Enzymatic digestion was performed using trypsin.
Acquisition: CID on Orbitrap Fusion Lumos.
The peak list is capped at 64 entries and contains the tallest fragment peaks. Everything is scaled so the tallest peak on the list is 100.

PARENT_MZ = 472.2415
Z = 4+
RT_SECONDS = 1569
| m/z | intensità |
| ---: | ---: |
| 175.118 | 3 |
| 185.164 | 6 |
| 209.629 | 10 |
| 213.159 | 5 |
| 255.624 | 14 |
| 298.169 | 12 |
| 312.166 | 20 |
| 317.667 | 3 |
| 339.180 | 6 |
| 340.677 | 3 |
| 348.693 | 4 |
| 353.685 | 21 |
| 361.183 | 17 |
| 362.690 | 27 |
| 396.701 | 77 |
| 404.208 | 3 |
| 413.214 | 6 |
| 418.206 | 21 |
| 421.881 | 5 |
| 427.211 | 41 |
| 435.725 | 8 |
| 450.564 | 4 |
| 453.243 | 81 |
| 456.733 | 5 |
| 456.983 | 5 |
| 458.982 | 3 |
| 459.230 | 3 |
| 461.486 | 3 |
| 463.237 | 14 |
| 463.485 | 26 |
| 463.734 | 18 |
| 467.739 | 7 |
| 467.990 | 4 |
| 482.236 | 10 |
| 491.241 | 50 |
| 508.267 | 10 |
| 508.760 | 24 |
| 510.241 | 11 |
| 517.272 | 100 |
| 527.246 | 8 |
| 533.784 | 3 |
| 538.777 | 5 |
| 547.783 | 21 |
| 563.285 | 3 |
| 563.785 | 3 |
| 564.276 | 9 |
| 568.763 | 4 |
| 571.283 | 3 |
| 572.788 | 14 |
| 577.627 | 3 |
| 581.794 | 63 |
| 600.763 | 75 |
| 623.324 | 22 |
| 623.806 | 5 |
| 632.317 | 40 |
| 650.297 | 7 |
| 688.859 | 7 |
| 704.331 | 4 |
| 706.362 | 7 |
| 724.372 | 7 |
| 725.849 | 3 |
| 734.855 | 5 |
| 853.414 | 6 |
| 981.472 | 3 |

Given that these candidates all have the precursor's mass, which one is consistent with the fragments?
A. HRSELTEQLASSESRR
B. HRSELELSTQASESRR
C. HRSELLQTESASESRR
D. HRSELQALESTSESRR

Choose A, HRSELTEQLASSESRR. b and y ion matches: 24 for A, 14 for B, 15 for C and 13 for D.

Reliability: 0.99
Ion assignments:
175.118  y(1)
209.629  y(3)++
317.667  y(5)++
361.183  y(6)++
396.701  y(7)++
453.243  y(8)++
517.272  y(9)++
581.794  y(10)++
632.317  y(11)++
421.881  y(11)+++
688.859  y(12)++
510.241  b(4)
255.624  b(4)++
623.324  b(5)
312.166  b(5)++
724.372  b(6)
362.690  b(6)++
853.414  b(7)
427.211  b(7)++
981.472  b(8)
491.241  b(8)++
547.783  b(9)++
734.855  b(13)++
571.283  b(15)+++
704.331  y(6)-NH3
508.267  y(9)-H2O++
508.760  y(9)-NH3++
572.788  y(10)-H2O++
623.806  y(11)-NH3++
706.362  b(6)-H2O
353.685  b(6)-H2O++
482.236  b(8)-H2O++
538.777  b(9)-H2O++
725.849  b(13)-H2O++
467.739  precursor-H2O++++
467.990  precursor-NH3++++